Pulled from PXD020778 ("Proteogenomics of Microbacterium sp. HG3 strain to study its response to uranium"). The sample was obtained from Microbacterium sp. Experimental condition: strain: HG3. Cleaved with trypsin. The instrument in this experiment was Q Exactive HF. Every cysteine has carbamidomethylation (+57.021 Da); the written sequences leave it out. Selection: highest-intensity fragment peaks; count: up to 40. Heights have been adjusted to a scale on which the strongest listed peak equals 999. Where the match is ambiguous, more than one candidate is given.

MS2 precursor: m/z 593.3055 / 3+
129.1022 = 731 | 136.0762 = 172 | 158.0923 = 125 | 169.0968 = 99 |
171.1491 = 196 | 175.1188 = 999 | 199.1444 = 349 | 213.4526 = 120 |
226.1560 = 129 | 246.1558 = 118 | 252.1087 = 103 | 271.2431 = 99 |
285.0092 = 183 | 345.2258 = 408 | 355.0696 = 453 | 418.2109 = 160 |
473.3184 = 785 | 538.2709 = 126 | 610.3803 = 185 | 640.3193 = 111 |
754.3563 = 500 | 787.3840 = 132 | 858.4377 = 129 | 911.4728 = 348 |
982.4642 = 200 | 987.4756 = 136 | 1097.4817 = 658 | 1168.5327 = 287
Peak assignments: 175.1188 [y1] | 473.3184 [y4] | 1097.4817 [b9] | 754.3563 [b6] | 345.2258 [y3] | 911.4728 [y8] | 1168.5327 [b10] | 982.4642 [b8] | 610.3803 [y5] | 136.0762 [immonium Y] | 538.2709 [b4] | 158.0923 [y1-NH3] | 246.1558 [y2]
Possible sequences:
- RAFYSELDDAHKVAR (0.99)
Modified residues: none | Chemical formula: C78H120N24O24 | Error: +2.2 ppm | Cleavages seen: 10 of 14 | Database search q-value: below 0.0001 | Measured neutral mass: 1776.895 Da | Order taken from the database: R1-Y4, S5-E6